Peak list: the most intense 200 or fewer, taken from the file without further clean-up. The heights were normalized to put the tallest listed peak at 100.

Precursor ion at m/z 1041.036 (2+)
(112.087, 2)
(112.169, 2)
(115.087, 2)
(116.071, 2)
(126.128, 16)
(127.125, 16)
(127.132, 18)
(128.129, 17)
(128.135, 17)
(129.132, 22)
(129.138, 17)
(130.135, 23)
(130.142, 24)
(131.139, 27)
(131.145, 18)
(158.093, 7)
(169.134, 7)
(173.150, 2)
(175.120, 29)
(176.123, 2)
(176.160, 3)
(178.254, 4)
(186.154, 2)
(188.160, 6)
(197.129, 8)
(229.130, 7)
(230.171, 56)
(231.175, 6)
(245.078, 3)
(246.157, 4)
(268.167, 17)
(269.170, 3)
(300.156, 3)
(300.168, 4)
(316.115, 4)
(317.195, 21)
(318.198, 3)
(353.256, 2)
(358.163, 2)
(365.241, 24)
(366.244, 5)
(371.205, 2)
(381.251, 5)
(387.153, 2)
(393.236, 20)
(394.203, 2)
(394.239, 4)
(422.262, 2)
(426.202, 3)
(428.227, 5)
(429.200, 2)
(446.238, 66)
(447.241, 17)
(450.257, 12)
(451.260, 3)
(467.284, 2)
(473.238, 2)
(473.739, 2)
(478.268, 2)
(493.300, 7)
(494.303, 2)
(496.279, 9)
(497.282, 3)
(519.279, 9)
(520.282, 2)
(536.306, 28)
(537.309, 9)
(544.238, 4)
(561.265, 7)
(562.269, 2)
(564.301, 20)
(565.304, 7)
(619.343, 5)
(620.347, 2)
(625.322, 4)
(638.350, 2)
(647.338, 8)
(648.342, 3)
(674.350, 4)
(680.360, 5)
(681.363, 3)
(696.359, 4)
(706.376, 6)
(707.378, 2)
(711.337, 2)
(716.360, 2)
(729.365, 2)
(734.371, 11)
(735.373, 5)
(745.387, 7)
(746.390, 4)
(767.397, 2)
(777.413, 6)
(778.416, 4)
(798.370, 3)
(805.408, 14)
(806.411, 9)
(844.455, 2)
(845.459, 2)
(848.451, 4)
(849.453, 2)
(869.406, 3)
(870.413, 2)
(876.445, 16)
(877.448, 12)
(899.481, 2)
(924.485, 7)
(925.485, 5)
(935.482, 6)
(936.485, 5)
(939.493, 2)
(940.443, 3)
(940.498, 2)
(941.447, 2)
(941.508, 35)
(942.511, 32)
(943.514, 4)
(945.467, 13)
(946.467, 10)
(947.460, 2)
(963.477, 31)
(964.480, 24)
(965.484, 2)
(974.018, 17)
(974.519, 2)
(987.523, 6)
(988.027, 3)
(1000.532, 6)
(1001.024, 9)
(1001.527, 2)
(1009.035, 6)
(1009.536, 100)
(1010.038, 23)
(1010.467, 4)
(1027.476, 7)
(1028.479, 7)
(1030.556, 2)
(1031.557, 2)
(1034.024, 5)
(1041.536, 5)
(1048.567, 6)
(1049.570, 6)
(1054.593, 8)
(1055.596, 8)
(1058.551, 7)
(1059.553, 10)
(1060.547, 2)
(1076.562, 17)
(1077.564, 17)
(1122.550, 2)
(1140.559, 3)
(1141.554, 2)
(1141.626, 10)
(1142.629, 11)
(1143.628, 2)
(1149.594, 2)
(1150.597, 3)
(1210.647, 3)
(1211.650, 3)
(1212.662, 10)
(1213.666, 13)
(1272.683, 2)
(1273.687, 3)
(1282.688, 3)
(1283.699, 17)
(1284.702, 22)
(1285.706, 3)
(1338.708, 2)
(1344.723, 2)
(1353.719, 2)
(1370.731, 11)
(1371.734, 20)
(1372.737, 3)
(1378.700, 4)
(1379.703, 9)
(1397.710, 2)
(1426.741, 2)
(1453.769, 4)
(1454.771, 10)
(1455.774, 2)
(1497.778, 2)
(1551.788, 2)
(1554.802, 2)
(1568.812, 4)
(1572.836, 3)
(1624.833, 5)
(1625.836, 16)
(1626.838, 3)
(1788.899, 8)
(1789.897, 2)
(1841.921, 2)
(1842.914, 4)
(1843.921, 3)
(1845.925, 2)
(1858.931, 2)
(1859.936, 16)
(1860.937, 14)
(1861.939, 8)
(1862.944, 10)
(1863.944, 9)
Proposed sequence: (+229.16)-YGNM(+15.99)SAASIPVALDEAAR
Posterior probability: 99%
PTMs: a TMT 6/10/11-plex tag on the N-terminus and oxidation on M4; Formula: C86[13C]4H146N23[15N]O30S; Monoisotopic mass: 2080.0462 Da; Share of listed intensity explained: 65%; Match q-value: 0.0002; Precursor neutral mass: 2080.057 Da
Peak annotations:
m/z 112.087: R-NH3 immonium
m/z 126.128: reporter
m/z 127.125: reporter
m/z 127.132: reporter
m/z 128.129: reporter
m/z 128.135: reporter
m/z 129.132: reporter
m/z 129.138: reporter
m/z 130.135: reporter
m/z 130.142: reporter
m/z 131.139: reporter
m/z 131.145: reporter
m/z 158.093: y1-NH3
m/z 175.120: y1
m/z 176.123: y1 isotope
m/z 229.130: y2-NH3
m/z 230.171: cleaved tag
m/z 231.175: cleaved tag isotope
m/z 246.157: y2
m/z 268.167: internal PVA
m/z 269.170: internal PVA isotope
m/z 300.156: internal ALD
m/z 300.168: y3-NH3
m/z 316.115: internal DEA
m/z 317.195: y3
m/z 318.198: y3 isotope
m/z 358.163: internal LDE
m/z 365.241: a1
m/z 366.244: a1 isotope
m/z 381.251: internal IPVA
m/z 387.153: internal DEAA
m/z 393.236: b1
m/z 394.239: b1 isotope
m/z 422.262: a2
m/z 428.227: y4-H2O
m/z 429.200: internal ALDE
m/z 446.238: y4
m/z 447.241: y4 isotope
m/z 450.257: b2
m/z 451.260: b2 isotope
m/z 496.279: internal PVALD
m/z 497.282: internal PVALD isotope
m/z 536.306: a3
m/z 537.309: a3 isotope
m/z 544.238: y5-NH3
m/z 561.265: y5
m/z 562.269: y5 isotope
m/z 564.301: b3
m/z 565.304: b3 isotope
m/z 625.322: internal PVALDE
m/z 647.338: b4-CH4SO
m/z 648.342: b4-CH4SO isotope
m/z 674.350: y6
m/z 711.337: b4
m/z 734.371: b5-CH4SO
m/z 735.373: b5-CH4SO isotope
m/z 745.387: y7
m/z 746.390: y7 isotope
m/z 798.370: b5
m/z 805.408: b6-CH4SO
m/z 806.411: b6-CH4SO isotope
m/z 844.455: y8
m/z 845.459: y8 isotope
m/z 869.406: b6
m/z 870.413: b6 isotope
m/z 876.445: b7-CH4SO
m/z 877.448: b7-CH4SO isotope
m/z 924.485: y9-NH3
m/z 925.485: y9-NH3 isotope
m/z 940.443: b7
m/z 941.447: b7 isotope
m/z 941.508: y9
m/z 942.511: y9 isotope
m/z 943.514: y9 2nd isotope
m/z 963.477: b8-CH4SO
m/z 964.480: b8-CH4SO isotope
m/z 965.484: b8-CH4SO 2nd isotope
m/z 1009.035: parent-CH4SO 2+
m/z 1027.476: b8
m/z 1028.479: b8 isotope
m/z 1054.593: y10
m/z 1055.596: y10 isotope
m/z 1076.562: b9-CH4SO
m/z 1077.564: b9-CH4SO isotope
m/z 1122.550: b9-H2O
m/z 1140.559: b9
m/z 1141.554: b9 isotope
m/z 1141.626: y11
m/z 1142.629: y11 isotope
m/z 1143.628: y11 2nd isotope
m/z 1212.662: y12
m/z 1213.666: y12 isotope
m/z 1272.683: b11-CH4SO
m/z 1283.699: y13
m/z 1284.702: y13 isotope
m/z 1285.706: y13 2nd isotope
m/z 1370.731: y14
m/z 1453.769: y15-CH4SO
m/z 1624.833: y17-CH4SO

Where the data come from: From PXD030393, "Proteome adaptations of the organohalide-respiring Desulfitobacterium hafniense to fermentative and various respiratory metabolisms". Organism(s): Desulfitobacterium hafniense DCB-2. Sample details: strain: DCB-2; material: cells; extract: OFF-Gel peptide fraction; fraction: 02. Proteolytic enzyme: trypsin. Spectra from Orbitrap Fusion Lumos, fragmentation method HCD.